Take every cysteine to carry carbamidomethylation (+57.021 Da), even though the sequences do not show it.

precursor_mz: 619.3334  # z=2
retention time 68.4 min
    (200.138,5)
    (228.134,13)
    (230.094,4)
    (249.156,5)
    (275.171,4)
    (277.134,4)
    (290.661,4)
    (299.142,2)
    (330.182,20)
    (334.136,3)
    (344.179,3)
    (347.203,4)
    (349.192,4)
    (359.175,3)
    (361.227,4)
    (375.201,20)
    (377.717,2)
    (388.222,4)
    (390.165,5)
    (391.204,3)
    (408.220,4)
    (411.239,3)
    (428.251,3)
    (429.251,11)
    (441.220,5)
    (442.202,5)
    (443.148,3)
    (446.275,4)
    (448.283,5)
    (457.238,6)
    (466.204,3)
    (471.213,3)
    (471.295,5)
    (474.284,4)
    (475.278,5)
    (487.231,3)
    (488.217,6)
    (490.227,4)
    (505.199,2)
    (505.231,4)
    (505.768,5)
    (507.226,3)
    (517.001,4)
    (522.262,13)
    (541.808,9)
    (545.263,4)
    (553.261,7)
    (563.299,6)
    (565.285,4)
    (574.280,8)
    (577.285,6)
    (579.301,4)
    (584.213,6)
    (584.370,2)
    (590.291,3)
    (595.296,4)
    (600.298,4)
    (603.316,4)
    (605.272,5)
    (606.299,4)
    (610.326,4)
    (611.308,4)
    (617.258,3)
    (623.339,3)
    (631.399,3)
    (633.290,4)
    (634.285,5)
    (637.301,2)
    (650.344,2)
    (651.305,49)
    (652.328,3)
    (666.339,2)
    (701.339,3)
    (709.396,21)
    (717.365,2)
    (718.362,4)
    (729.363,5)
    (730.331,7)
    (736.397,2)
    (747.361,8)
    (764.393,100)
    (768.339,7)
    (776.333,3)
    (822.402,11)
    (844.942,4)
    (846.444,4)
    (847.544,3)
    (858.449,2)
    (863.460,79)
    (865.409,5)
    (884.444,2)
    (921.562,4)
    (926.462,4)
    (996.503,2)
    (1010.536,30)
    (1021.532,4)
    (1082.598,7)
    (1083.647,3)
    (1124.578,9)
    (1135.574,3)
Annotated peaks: 200.138 [a(2)]; 228.134 [b(2)]; 347.203 [a(3)]; 375.201 [b(3)]; 391.204 [y(3)-NH3]; 408.220 [y(3)]; 457.238 [b(4)-NH3]; 505.231 [y(4)-NH3]; 505.768 [y(8)²⁺]; 522.262 [y(4)]; 610.326 [parent-H2O²⁺]; 633.290 [y(5)-H2O]; 634.285 [y(5)-NH3]; 651.305 [y(5)]; 747.361 [y(6)-NH3]; 764.393 [y(6)]; 846.444 [y(7)-NH3]; 863.460 [y(7)]; 926.462 [b(8)-H2O]; 1010.536 [y(8)]; 1124.578 [y(9)]
Likeliest peptide: LNFVLENNFK
Chance of being right: 99%
Could also be: none
Precursor mass error: +1.6 ppm | Bond coverage: 7 of 9 | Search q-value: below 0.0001 | Neutral mass: 1236.652 Da

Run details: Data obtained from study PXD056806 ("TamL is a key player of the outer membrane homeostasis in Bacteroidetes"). Derived from Flavobacterium johnsoniae. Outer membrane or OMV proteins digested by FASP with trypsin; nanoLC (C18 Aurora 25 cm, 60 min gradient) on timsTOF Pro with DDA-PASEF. The sample: medium: CYE medium. Enzyme used for proteolysis: trypsin. The instrument in this experiment was timsTOF Pro.